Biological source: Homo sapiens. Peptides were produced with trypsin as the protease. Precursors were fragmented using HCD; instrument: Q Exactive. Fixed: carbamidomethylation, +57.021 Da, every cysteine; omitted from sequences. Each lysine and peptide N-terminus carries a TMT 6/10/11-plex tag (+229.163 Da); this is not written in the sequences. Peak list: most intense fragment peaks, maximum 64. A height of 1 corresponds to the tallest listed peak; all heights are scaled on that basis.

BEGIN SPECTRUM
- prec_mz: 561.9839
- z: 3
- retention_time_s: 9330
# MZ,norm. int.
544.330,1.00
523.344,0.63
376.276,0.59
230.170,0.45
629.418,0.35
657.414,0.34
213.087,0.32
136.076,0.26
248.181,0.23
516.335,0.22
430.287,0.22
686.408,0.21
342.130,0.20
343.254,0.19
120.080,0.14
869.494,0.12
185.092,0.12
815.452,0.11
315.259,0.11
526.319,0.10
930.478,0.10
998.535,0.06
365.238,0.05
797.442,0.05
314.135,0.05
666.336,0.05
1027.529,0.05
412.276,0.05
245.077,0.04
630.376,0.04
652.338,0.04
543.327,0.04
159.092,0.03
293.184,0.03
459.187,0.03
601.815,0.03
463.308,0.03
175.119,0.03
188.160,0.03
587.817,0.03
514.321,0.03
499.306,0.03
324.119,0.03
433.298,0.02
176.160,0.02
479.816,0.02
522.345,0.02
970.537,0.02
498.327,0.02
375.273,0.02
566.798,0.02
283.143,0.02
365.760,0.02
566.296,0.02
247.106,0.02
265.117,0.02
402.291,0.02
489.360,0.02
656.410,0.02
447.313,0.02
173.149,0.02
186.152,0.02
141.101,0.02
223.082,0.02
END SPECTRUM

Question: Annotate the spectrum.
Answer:
- 120.080: F immonium
- 136.076: Y immonium
- 185.092: internal-PD-CO
- 213.087: internal-PD
- 230.170: intact tag
- 245.077: internal-DE
- 315.259: a1
- 324.119: internal-PDE-H2O
- 342.130: internal-PDE
- 343.254: b1
- 376.276: y1
- 402.291: a2
- 412.276: b2-H2O
- 430.287: b2
- 516.335: a3
- 523.344: y2
- 526.319: b3-H2O
- 544.330: b3
- 629.418: a4
- 657.414: b4
- 686.408: y3
- 797.442: y4-H2O
- 815.452: y4
- 869.494: b6
- 930.478: y5
- 970.537: a7
- 998.535: b7
- 1027.529: y6

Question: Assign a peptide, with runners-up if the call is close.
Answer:
  ISNIPDEYFK (99%)